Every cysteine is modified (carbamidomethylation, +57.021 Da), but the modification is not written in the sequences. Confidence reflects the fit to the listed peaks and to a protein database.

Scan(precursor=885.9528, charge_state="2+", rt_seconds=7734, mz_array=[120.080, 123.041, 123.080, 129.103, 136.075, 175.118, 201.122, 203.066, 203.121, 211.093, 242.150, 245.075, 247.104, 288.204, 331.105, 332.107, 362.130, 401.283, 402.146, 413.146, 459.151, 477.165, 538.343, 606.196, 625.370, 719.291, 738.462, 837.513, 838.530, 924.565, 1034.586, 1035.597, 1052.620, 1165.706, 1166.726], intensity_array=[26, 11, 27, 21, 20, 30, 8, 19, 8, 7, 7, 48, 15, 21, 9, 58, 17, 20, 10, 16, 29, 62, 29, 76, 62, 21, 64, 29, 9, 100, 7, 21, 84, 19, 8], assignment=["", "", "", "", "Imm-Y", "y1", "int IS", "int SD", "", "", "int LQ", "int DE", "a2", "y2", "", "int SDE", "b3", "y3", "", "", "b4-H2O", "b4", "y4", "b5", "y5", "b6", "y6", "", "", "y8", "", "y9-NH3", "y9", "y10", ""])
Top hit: [-17.0265]-QYSDELQSVISHLLR (high, 99%)
Monoisotopic mass: 1769.8948 Da | Bond coverage: 11 of 14 | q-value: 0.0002 | Observed mass: 1769.891 Da

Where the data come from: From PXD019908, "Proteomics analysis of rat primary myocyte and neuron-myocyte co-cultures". organism=Rattus norvegicus. The sample: material: neonatal cardiomyocyte and sympathetic neuron co-culture cells; treatment: co-culture with sympathetic stellate neurons. Proteins were proteolysed with trypsin. Acquisition instrument: Q Exactive.